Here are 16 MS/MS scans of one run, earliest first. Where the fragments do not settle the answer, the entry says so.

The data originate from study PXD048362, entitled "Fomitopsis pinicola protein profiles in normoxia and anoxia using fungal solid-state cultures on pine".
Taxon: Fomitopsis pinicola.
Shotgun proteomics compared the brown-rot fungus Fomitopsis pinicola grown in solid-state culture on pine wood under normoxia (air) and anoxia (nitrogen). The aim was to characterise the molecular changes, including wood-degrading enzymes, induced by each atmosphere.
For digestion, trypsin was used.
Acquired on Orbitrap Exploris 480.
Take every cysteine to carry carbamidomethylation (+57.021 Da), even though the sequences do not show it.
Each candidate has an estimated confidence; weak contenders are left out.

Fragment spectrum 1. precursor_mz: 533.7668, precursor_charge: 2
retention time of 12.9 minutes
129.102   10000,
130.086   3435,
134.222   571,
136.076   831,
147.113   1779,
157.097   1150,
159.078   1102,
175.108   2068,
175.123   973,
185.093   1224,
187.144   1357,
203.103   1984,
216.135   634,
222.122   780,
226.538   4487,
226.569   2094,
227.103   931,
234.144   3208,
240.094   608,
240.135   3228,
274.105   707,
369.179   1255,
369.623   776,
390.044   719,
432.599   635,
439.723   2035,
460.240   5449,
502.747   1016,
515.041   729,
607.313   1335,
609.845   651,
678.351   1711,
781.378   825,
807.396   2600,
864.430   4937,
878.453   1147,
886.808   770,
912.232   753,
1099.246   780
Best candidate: TTGSTEETLK (0.80)
Fragment assignments: y1-H2O at 129.102 | y1-NH3 at 130.086 | y1 at 147.113 | a2 at 175.108 | b2-H2O at 185.093 | b2 at 203.103 | y7 at 807.396 | y8 at 864.430

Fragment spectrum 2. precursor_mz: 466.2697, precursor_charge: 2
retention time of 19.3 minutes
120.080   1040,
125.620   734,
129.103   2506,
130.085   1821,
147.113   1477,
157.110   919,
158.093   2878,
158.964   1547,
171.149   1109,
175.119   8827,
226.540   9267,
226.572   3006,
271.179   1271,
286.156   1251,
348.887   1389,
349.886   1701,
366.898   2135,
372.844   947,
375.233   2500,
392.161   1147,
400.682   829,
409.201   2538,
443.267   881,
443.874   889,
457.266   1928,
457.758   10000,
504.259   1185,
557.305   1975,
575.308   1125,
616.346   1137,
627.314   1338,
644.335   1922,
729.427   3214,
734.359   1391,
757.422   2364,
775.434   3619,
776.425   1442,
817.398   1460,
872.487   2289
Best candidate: RSLAESLR (0.75)
Fragment assignments: y1-NH3 at 158.093 | y1 at 175.119 | y2-NH3 at 271.179 | y3 at 375.233 | precursor-H2O^2+ at 457.266 | precursor-NH3^2+ at 457.758 | b5 at 557.305 | y5 at 575.308 | b6-NH3 at 627.314 | b6 at 644.335 | a7 at 729.427 | b7 at 757.422 | y7 at 775.434

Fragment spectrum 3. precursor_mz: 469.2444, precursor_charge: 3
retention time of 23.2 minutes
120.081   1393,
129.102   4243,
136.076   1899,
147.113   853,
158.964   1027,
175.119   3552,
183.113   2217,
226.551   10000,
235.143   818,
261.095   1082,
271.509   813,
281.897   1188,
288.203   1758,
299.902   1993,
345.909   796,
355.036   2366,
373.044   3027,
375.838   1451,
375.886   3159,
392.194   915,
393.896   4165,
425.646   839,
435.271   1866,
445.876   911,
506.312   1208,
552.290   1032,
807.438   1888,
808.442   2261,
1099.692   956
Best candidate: unassigned

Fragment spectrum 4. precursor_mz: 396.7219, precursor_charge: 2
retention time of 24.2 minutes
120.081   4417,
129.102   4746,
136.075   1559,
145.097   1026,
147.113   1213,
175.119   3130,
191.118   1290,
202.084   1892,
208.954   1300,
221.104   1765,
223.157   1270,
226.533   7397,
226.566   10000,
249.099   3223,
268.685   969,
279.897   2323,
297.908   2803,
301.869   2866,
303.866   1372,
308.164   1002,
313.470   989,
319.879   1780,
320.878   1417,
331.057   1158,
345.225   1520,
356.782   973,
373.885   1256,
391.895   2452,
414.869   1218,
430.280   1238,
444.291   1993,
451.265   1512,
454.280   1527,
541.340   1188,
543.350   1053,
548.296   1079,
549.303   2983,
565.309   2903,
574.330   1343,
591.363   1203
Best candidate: SNFVAVR (0.60)
Fragment assignments: imm F at 120.081 | y1 at 175.119 | b2 at 202.084 | y3 at 345.225 | y4 at 444.291 | y5-NH3 at 574.330 | y5 at 591.363

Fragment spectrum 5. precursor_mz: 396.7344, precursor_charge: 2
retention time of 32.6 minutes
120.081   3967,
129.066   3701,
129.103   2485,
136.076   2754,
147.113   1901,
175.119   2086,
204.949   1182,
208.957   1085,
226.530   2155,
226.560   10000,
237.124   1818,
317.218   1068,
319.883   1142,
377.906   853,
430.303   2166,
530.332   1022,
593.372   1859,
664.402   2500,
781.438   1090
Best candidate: GAAYLGIK (0.95)
Fragment assignments: b2 at 129.066 | y1-H2O at 129.103 | imm Y at 136.076 | y1 at 147.113 | y3 at 317.218 | y4 at 430.303 | y5 at 593.372 | y6 at 664.402

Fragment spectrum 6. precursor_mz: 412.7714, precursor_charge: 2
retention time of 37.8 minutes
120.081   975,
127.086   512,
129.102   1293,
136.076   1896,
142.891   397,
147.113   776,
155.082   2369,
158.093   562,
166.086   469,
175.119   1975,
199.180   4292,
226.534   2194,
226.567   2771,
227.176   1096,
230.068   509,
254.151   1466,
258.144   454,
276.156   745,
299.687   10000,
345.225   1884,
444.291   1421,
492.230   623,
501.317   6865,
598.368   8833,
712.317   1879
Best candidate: LLPGVVAR (0.85); alternatively LIPGVVAR (0.05)
The sequence fits with Ile and with Leu.
Fragment assignments for the first candidate: PG-CO internal at 127.086 | PG internal at 155.082 | y1-NH3 at 158.093 | y1 at 175.119 | a2 at 199.180 | b2 at 227.176 | PGV internal at 254.151 | y6^2+ at 299.687 | y3 at 345.225 | y4 at 444.291 | y5 at 501.317 | y6 at 598.368

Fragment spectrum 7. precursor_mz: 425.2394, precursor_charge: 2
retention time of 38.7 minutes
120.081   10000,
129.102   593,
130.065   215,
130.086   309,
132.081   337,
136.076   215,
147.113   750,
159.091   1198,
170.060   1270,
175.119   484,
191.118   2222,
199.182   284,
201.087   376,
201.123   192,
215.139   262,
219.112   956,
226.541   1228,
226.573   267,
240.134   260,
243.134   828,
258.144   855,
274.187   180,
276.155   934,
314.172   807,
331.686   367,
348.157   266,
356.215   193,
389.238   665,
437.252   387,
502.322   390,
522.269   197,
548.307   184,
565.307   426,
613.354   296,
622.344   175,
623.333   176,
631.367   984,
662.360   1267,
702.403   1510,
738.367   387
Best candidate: FAELIEK (0.95)
Fragment assignments: imm F at 120.081 | y1-H2O at 129.102 | y1-NH3 at 130.086 | y1 at 147.113 | a2 at 191.118 | AE internal at 201.087 | EL-CO internal at 215.139 | b2 at 219.112 | EL internal at 243.134 | y2-H2O at 258.144 | y2 at 276.155 | AEL internal at 314.172 | b3 at 348.157 | ELI internal at 356.215 | y3 at 389.238 | y4 at 502.322 | y5-H2O at 613.354 | y5 at 631.367 | y6 at 702.403

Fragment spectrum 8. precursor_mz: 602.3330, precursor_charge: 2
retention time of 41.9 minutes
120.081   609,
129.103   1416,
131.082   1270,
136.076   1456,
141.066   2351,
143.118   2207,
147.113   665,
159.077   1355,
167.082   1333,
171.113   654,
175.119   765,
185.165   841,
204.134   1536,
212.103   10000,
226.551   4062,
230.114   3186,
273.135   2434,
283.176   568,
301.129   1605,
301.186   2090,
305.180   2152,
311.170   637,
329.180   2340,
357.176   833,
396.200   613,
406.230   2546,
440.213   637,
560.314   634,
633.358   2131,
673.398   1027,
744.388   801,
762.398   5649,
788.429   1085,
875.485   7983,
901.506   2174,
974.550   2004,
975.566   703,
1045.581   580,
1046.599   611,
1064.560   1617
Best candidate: none found

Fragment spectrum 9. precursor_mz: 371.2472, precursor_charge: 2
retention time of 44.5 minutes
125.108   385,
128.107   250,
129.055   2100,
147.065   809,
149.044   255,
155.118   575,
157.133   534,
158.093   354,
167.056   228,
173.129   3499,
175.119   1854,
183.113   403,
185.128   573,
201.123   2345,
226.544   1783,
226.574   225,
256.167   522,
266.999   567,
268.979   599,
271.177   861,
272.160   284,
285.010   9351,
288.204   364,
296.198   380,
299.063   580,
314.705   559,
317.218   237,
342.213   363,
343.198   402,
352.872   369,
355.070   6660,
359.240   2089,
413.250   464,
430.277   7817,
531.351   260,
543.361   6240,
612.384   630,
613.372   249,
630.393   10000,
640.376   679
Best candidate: LPTILGK (0.50)
Fragment assignments: y6^2+ at 314.705 | y3 at 317.218 | y5 at 531.351

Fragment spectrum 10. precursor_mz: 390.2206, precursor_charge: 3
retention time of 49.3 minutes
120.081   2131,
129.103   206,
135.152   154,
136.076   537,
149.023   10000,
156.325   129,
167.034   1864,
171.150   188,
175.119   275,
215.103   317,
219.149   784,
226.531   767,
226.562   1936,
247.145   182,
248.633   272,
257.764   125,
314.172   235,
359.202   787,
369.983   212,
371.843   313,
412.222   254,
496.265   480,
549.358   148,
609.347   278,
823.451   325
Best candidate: unidentified

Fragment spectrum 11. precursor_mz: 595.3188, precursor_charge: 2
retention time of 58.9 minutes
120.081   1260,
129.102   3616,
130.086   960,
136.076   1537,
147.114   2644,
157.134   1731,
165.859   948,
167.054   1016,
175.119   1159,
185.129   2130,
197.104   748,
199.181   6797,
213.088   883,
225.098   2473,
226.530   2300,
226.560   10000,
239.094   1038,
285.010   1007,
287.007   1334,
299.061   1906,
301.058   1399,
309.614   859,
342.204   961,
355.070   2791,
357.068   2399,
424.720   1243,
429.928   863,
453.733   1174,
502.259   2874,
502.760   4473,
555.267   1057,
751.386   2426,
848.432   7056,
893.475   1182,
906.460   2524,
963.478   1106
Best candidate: LIDPPVFTCK (0.90)
Fragment assignments: imm F at 120.081 | y1-H2O at 129.102 | y1-NH3 at 130.086 | y1 at 147.114 | a2 at 199.181 | b3 at 342.204 | y7^2+ at 424.720 | y4 at 555.267 | y6 at 751.386 | y7 at 848.432 | y8 at 963.478

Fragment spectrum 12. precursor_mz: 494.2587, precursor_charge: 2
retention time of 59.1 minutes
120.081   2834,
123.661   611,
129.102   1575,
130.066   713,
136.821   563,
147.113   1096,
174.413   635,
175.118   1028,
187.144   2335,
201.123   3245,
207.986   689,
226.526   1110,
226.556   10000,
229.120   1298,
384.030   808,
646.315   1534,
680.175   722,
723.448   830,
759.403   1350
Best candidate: no confident match

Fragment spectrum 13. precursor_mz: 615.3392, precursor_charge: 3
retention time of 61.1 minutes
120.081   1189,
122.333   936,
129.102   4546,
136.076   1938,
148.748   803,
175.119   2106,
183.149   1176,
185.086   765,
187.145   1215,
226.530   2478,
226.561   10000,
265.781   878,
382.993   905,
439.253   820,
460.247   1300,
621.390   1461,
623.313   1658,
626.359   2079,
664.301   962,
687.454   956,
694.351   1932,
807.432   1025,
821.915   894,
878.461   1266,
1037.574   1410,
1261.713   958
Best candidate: unknown

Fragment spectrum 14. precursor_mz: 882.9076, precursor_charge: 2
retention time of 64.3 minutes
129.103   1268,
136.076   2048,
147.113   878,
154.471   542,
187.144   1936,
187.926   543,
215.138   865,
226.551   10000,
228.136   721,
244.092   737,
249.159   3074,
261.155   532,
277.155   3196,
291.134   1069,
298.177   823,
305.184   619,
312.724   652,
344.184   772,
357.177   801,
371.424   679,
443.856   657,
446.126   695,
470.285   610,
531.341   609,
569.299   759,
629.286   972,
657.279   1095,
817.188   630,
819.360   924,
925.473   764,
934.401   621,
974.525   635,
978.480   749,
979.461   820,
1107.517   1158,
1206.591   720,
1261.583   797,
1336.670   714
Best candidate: no confident match

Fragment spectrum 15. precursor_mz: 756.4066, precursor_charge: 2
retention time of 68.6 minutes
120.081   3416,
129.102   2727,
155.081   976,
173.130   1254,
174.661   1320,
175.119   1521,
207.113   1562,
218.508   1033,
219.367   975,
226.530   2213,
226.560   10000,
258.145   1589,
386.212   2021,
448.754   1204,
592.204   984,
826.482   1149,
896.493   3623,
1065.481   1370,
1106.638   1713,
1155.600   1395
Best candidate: not identified

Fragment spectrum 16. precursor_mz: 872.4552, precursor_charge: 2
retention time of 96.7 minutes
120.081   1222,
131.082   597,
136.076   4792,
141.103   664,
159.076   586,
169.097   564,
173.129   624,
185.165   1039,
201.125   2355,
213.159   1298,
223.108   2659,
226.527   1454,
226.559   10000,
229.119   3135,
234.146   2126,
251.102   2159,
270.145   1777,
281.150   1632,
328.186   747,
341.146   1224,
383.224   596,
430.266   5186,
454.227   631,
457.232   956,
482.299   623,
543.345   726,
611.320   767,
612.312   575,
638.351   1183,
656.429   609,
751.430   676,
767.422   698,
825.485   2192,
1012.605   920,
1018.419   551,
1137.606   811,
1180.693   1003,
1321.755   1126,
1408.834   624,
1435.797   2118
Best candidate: unassigned
Some peaks fit a peptide that may have been co-isolated: DLVELVRPGTGLANPAGDLALIPVSK (3+), giving b2 at 229.119 | y2 at 234.146 | b3 at 328.186 | y4 at 430.266 | b4 at 457.232 | b7 at 825.485 | y10 at 1012.605 | y12 at 1180.693 | b13 at 1321.755 | b14 at 1435.797